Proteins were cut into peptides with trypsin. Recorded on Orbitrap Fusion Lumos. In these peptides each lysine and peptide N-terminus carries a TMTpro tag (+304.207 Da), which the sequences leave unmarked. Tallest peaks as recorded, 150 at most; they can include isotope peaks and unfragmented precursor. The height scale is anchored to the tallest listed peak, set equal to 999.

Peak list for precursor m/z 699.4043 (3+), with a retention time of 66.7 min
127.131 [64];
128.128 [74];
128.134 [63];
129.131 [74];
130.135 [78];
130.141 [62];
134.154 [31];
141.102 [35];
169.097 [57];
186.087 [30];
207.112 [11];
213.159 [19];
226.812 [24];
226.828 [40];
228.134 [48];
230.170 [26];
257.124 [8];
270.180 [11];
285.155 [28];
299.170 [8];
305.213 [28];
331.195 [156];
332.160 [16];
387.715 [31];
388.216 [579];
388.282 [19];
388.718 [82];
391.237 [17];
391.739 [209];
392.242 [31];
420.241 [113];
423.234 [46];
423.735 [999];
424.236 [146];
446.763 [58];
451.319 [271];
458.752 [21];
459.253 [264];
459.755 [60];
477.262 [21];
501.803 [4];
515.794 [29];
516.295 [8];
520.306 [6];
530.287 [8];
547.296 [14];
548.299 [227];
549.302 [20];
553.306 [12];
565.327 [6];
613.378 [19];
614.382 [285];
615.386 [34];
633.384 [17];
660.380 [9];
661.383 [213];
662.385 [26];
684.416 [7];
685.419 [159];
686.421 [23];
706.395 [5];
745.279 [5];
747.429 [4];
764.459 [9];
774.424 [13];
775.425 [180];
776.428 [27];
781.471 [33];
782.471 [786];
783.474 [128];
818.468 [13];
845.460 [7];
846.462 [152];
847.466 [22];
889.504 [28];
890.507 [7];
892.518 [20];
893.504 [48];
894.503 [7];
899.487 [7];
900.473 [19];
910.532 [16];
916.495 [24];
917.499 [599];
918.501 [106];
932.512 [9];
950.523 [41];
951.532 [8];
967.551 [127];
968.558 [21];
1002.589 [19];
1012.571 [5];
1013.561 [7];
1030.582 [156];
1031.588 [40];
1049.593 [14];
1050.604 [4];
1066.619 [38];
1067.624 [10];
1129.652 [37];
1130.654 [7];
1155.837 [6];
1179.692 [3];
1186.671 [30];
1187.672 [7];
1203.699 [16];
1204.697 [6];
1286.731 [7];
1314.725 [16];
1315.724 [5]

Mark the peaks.
y1 (451.319), y2 (614.382), y3 (685.419), y4 (782.471), y4(2+) (391.739), y5 (910.532), y6 (967.551), y7 (1066.619), y8 (1179.692), b1 (420.241), b2 (477.262), b3 (548.299), b4 (661.383), b5 (775.425), b6 (846.462), b7 (917.499), b8 (1030.582), b9 (1129.652), b10 (1186.671), b11 (1314.725), y4-H2O (764.459), y5-NH3 (893.504), y6-NH3 (950.523), y7-NH3 (1049.593), b2-H2O (459.253), b3-H2O (530.287), b7-H2O (899.487), b7-NH3 (900.473), b8-H2O (1012.571), b8-NH3 (1013.561), a3 (520.306), a4 (633.384), a5 (747.429), a6 (818.468), a7 (889.504), a8 (1002.589), a11 (1286.731), internal PA-CO (141.102), internal PA (169.097), internal NA (186.087), internal IV (213.159), internal LN (228.134), internal NAA (257.124), internal IVG (270.180), internal VGQ (285.155), internal ALN (299.170), internal PAY (332.160), tag ion (305.213), reporter (127.131), reporter (128.128), reporter (128.134), reporter (129.131), reporter (130.135), reporter (130.141), reporter (134.154), y4(2+) iso1 (392.242), b3 iso1 (549.302), y2 iso1 (615.386), b4 iso1 (662.385), y3 iso1 (686.421), b5 iso1 (776.428), y4 iso1 (783.474), b6 iso1 (847.466), a7 iso1 (890.507), y5-NH3 iso1 (894.503), b7 iso1 (918.501), y6-NH3 iso1 (951.532), y6 iso1 (968.558), b8 iso1 (1031.588), y7-NH3 iso1 (1050.604), y7 iso1 (1067.624), b9 iso1 (1130.654), b10 iso1 (1187.672), b11 iso1 (1315.724)

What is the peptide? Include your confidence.
N(deam)GALNAAIVGQPAYK
Confidence: high, 99%
Competing matches: none close

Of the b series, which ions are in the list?
b1, b2, b3, b4, b5, b6, b7, b8, b9, b10 and b11.

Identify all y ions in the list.
y1, y2, y3, y4, y5, y6, y7 and y8.